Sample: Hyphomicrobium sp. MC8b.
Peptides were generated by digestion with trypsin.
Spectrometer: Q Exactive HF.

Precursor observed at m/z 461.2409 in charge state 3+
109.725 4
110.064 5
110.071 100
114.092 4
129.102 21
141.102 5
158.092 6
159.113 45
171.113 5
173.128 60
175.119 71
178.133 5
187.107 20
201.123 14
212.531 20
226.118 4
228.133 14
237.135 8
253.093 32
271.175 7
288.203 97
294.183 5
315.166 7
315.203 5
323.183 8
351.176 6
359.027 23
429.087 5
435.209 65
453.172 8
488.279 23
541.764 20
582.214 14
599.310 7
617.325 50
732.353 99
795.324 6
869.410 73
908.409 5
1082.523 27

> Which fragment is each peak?
110.071 [Imm-H], 158.092 [y1-NH3], 159.113 [a2], 171.113 [int LG], 173.128 [int SL-CO], 175.119 [y1], 187.107 [b2], 201.123 [int SL], 228.133 [int LGG], 237.135 [int VH], 253.093 [int HD], 271.175 [y2-NH3], 288.203 [y2], 315.166 [int SLGG], 351.176 [int GGVH], 435.209 [y7^2+], 453.172 [int HDEA], 488.279 [y4], 541.764 [y10^2+], 599.310 [y5-H2O], 617.325 [y5], 732.353 [y6], 869.410 [y7], 1082.523 [y10]

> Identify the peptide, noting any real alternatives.
VSLGGVHDEAEIR - near certain

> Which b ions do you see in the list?
b2.

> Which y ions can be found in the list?
y1, y2, y4, y5, y6, y7 and y10.